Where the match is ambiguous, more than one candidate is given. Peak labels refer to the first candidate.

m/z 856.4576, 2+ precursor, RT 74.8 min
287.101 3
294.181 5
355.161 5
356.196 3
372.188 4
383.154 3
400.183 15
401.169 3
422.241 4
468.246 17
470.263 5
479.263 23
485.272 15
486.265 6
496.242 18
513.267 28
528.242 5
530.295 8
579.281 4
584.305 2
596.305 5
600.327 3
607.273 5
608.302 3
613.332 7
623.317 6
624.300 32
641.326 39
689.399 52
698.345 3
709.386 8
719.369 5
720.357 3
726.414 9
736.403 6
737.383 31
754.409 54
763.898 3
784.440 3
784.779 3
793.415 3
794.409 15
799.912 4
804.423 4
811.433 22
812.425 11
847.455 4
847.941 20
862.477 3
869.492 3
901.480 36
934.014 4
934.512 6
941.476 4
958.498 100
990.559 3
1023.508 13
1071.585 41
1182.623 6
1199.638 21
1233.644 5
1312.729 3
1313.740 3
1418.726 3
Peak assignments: 294.181 (y2), 422.241 (y3), 479.263 (y4), 689.399 (y6), 804.423 (y7), 901.480 (y8), 958.498 (y9), 1071.585 (y10), 1199.638 (y11), 600.327 (y11 2+), 1312.729 (y12), 799.912 (y15 2+), 400.183 (b4), 513.267 (b5), 641.326 (b6), 754.409 (b7), 811.433 (b8), 1023.508 (b10), 1233.644 (b12), 1418.726 (b14), 941.476 (y9-NH3), 1182.623 (y11-NH3), 383.154 (b4-NH3), 496.242 (b5-NH3), 623.317 (b6-H2O), 624.300 (b6-NH3), 736.403 (b7-H2O), 737.383 (b7-NH3), 793.415 (b8-H2O), 794.409 (b8-NH3), 372.188 (a4), 485.272 (a5), 613.332 (a6), 726.414 (a7), 847.455 (precursor-H2O 2+), 847.941 (precursor-NH3 2+), 287.101 (internal GDN), 356.196 (internal NLQ), 608.302 (internal PDPLGQ), 1313.740 (y12 13C)
ID: LGDNLQLGPDPLGQFK (very strong)
Modified residues: none; Formula: C77H122N20O24; Bonds covered: 11 of 15; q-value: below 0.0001; Precursor neutral mass: 1710.901 Da; Residues whose order the peaks leave open: G2-N4, P11-L12, F15-K16

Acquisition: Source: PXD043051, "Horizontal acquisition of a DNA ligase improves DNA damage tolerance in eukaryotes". Sample organism: Adineta vaga. Conditions of this sample: material: whole animal soluble protein extract. The protease here was trypsin. The peptides were measured on timsTOF Pro.